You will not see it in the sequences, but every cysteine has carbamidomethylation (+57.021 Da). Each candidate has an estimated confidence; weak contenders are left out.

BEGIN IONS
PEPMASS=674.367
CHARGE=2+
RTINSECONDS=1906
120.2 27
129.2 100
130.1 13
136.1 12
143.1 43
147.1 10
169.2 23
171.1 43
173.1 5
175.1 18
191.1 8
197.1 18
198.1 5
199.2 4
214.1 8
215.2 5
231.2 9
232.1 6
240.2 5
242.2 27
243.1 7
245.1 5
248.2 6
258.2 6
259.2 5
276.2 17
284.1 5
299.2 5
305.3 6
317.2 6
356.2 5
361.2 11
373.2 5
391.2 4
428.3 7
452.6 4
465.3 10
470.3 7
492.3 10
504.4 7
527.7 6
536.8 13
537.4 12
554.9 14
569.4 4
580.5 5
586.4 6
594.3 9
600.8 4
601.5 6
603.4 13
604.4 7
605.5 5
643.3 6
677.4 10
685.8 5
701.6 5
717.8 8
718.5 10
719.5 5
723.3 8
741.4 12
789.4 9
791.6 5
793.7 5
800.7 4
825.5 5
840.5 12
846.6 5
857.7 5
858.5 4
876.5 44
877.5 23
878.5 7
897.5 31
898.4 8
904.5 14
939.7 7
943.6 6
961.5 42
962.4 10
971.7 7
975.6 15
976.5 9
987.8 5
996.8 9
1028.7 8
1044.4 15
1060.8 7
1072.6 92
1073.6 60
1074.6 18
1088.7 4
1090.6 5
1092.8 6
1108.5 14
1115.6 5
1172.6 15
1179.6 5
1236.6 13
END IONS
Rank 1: FKPVSADVITDR
Assignment confidence: very strong, 99%
Modifications: none; Molecular formula: C60H98N16O19; Backbone bonds with an ion: 9 of 11; Protein: RRM domain-containing protein (A0A913XN93); Location: 270-281
Fragment annotation: 1072.6 -> y10, 1073.6 -> y10 13C, 876.5 -> y8, 877.5 -> y8 13C, 175.1 -> y1, 276.2 -> b2, 975.6 -> y9, 603.4 -> y5, 536.8 -> y10²⁺, 718.5 -> y6, 976.5 -> y9 13C, 789.4 -> y7, 504.4 -> y4, 604.4 -> y5 13C, 248.2 -> a2, 586.4 -> y5-NH3, 258.2 -> b2-H2O, 356.2 -> b3-NH3, 719.5 -> y6 13C, 391.2 -> y3

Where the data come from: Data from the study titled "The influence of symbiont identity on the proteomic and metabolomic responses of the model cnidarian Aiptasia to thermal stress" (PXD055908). Sample source (organism): Exaiptasia diaphana. Experimental condition: material: host tissue fraction (symbionts removed). Protease: trypsin. Recorded with HCD fragmentation (instrument: Orbitrap Fusion Lumos). Fragments were measured at unit resolution, so match them within 0.5 m/z.